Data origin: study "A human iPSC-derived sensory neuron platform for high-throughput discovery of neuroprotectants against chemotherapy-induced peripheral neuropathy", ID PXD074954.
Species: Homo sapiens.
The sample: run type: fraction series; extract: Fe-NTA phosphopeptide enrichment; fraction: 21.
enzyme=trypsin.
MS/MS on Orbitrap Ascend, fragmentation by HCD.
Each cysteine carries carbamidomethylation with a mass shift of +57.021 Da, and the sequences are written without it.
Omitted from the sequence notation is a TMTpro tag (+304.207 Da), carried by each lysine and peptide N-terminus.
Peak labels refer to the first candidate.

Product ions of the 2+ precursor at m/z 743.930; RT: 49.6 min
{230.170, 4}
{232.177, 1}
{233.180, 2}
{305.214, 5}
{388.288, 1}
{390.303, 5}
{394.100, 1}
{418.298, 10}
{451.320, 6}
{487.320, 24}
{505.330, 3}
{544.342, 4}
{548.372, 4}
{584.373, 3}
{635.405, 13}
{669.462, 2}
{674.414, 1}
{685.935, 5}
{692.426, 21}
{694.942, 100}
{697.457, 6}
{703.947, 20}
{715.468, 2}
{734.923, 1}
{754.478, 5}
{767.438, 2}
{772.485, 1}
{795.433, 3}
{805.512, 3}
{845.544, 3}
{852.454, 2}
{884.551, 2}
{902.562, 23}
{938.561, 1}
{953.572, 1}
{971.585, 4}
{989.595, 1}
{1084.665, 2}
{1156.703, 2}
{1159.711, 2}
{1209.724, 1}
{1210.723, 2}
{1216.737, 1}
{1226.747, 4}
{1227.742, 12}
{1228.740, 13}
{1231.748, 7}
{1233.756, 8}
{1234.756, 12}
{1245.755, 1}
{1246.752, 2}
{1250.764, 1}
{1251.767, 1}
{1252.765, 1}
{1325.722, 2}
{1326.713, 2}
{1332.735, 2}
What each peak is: 451.32 y1 +K | 635.41 y3 +PS | 692.43 y4 +G | 805.51 y5 +L | 902.56 y6 +P | 418.30 b1 +L | 795.43 b4 +S[Phospho]PL | 852.45 b5 +G | 674.41 y4-H2O | 884.55 y6-H2O | 971.59 y7-H3PO4 | 487.32 b2-H3PO4 | 584.37 b3-H3PO4 | 697.46 b4-H3PO4 | 754.48 b5-H3PO4 | 938.56 b7-H3PO4 | 390.30 a1 | 767.44 a4 | 694.94 p-H3PO4(2+) | 734.92 p-H2O(2+) | 305.21 intact tag
Match: LS[Phospho]PLGPSK, high, 99%
Elemental formula: C52[13C]14H114N11[15N]4O20P | Share of listed intensity explained: 64% | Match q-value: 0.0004 | From protein: GRB2-associated and regulator of MAPK protein 2 (GAREM2, Q75VX8) | Location: 734-741 | Measured neutral mass: 1485.845 Da | Stretches of unproven order: P6-S7